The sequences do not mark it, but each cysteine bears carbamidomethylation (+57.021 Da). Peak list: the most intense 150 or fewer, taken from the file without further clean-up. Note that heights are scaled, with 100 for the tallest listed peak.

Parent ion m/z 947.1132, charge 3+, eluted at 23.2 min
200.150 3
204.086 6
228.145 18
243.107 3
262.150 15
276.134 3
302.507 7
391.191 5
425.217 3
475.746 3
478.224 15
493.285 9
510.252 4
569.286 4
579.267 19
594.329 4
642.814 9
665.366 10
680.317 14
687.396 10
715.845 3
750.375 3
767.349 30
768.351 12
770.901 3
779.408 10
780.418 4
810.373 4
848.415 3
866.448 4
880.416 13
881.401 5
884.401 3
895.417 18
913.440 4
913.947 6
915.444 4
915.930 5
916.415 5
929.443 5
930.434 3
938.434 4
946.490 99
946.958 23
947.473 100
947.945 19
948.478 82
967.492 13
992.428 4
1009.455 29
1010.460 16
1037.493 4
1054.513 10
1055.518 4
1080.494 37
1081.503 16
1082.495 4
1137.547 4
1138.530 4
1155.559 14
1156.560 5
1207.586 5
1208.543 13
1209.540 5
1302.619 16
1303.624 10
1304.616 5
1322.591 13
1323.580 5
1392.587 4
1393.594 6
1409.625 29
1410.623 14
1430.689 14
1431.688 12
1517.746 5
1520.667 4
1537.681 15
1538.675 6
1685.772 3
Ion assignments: 262.150 is y2, 391.191 is y3, 478.224 is y4, 579.267 is y5, 680.317 is y6, 767.349 is y7, 895.417 is y8, 1009.455 is y9, 1080.494 is y10, 1208.543 is y11, 1322.591 is y12, 1409.625 is y13, 1537.681 is y14, 228.145 is b2, 493.285 is b5, 594.329 is b6, 665.366 is b7, 779.408 is b8, 866.448 is b9, 967.492 is b10, 1054.513 is b11, 1155.559 is b12, 1302.619 is b13, 1430.689 is b14, 715.845 is b14^2, 1517.746 is b15, 880.416 is b17^2, 915.930 is b18^2, 992.428 is y9-17, 1392.587 is y13-17, 1520.667 is y14-17, 884.401 is y16-18^2, 425.217 is b9-17^2, 475.746 is b10-17^2, 1037.493 is b11-17, 1137.547 is b12-18, 1138.530 is b12-17, 569.286 is b12-18^2, 642.814 is b13-18^2, 750.375 is b15-18^2, 200.150 is a2, 243.107 is int. NQ, 276.134 is int. FQ, 768.351 is y7 13C, 780.418 is b8 13C, 1010.460 is y9 13C, 1055.518 is b11 13C, 1081.503 is y10 13C, 1156.560 is b12 13C, 1209.540 is y11 13C, 1303.624 is b13 13C, 1304.616 is b13 13C2, 1393.594 is y13-17 13C, 1410.623 is y13 13C, 1431.688 is b14 13C, 1538.675 is y14 13C
First choice: RAPPATANSTSTFQSNQANQSTTSESR, probability 0.99
Modified residues: none; Calculated mass: 2838.3129 Da; Mass error: +1.7 ppm; Backbone bonds with an ion: 22 of 26; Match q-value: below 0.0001; Observed mass: 2838.318 Da; Order taken from the database: R1-A2, P3-A5, S26-R27

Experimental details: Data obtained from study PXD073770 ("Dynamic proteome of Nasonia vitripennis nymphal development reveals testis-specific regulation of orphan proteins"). The sample was prepared from Nasonia vitripennis. Tissues crushed in liquid nitrogen, lysed in PBS with 0.1% SDS and protease inhibitors; 15 µg short-run SDS-PAGE, single band in-gel reduced, alkylated, trypsin-digested; label-free nanoLC-MS/MS on Q Exactive HF. The protease here was trypsin. Analysis was carried out on Q Exactive HF.